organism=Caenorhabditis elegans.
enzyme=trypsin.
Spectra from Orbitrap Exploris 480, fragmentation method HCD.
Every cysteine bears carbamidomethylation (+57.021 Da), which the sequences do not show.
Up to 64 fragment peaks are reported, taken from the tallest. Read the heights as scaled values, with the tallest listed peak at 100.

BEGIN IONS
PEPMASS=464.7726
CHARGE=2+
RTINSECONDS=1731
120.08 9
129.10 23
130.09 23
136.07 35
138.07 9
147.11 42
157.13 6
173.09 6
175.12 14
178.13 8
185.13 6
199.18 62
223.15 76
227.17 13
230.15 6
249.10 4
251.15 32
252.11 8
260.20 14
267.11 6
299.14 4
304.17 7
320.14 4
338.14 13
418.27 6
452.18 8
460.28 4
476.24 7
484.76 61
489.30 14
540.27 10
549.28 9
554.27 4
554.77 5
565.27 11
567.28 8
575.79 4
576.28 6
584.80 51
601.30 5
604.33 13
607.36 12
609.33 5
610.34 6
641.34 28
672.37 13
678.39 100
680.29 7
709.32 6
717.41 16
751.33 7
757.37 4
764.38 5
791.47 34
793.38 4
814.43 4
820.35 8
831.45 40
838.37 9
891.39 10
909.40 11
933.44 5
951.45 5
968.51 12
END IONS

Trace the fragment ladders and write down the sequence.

In neutral form, the 2+ precursor at m/z 464.7726 has a mass of 927.531 Da.

y ions: C-terminus first, starting mass water plus a proton (19.018):
y1 175.12: +156.10 = R
y ion 460.28: +285.16 = a gap consistent with E + R, or V + W
y ion 607.36: +147.08 = F
y ion 678.39: +71.03 = A
y ion 791.47: +113.08 = L/I
What remains between the final y ion and the whole peptide (MH+)? 137.07 = H

Combined: HLAF[285.16]R. These steps give only the mass of each gap. Mass does not tell L from I, so L stands for either.

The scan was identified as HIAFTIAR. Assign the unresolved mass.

Gap 285.16 -> TIA (285.169)
Total: 927.529 Da calculated, 927.531 Da from the precursor.

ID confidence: 99%
Matched peaks: 120.08 (immonium F); 175.12 (y1); 223.15 (a2); 251.15 (b2); 304.17 (b3-18); 460.28 (y4); 607.36 (y5); 678.39 (y6); 791.47 (y7)